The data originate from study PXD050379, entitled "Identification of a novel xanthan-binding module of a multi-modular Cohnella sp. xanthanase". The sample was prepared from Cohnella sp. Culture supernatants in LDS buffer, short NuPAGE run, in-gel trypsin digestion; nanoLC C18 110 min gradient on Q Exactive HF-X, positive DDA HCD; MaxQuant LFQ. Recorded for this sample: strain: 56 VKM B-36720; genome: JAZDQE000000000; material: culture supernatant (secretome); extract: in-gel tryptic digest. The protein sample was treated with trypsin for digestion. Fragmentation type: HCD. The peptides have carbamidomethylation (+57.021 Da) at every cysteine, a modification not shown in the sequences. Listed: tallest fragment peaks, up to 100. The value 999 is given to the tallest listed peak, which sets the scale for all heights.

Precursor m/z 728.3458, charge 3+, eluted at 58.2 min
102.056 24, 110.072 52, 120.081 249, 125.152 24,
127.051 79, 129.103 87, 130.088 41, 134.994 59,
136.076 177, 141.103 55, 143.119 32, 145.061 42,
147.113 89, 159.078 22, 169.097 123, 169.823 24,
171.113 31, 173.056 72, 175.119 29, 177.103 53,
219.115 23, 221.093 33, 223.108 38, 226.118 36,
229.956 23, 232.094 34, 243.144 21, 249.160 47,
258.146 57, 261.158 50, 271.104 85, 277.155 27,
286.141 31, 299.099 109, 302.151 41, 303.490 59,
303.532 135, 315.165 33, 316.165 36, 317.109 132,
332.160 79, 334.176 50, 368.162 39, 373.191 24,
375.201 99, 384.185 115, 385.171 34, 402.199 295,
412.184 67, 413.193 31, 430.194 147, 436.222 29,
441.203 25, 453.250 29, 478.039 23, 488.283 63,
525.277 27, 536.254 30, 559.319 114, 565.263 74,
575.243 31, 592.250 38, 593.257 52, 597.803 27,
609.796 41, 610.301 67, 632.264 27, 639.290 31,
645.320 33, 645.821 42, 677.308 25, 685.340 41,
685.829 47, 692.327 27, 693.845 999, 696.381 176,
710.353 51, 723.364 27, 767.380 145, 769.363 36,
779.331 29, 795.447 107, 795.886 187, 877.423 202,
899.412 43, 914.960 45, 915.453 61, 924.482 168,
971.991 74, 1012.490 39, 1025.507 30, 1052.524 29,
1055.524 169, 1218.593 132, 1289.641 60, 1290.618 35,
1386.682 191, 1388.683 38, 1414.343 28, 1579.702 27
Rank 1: N(deam)GSGLYGFPAYMEVHALGGNK
Match confidence: confident
Modified residues: deamidation on N1 | Precursor mass error: +0.1 ppm | Explained intensity: 74% | Neutral mass: 2182.016 Da | Order not shown by the fragments: N1-G2, S3-G4
Assignments: 693.845 [y13++]; 402.199 [a5]; 120.081 [imm. F]; 877.423 [y16++]; 1386.682 [y13]; 795.886 [y15++]; 136.076 [imm. Y]; 696.381 [y7]; 1055.524 [y10]; 924.482 [y9]; 430.194 [b5]; 767.380 [y14++]; 1218.593 [y11]; 317.109 [b4]; 169.097 [internal-PA]; 559.319 [y6]; 299.099 [b4-H2O]; 795.447 [y8]; 375.201 [y4]; 147.113 [y1]; 129.103 [y1-H2O]; 332.160 [internal-PAY]; 565.263 [a6]; 173.056 [b2]; 412.184 [b5-H2O]; 488.283 [y5]; 1289.641 [y12]; 258.146 [internal-SGL]; 141.103 [internal-PA-CO]; 593.257 [b6]; 110.072 [imm. H]; 334.176 [internal-GLY]; 261.158 [y2]; 249.160 [internal-LY-CO]; 645.821 [y12++ isotope]; 145.061 [a2]; 130.088 [y1-NH3]; 302.151 [internal-GFP]; 609.796 [y11++]; 368.162 [internal-YGF]; 316.165 [internal-FPA]; 232.094 [a3]; 315.165 [internal-GSGL]; 221.093 [internal-YG]; 645.320 [y12++]; 143.119 [internal-GL-CO]; 171.113 [internal-GL]; 575.243 [b6-H2O]; 779.331 [b8-H2O]; 632.264 [b7-H2O]; 277.155 [internal-LY]; 102.056 [imm. E]; 243.144 [y2-H2O]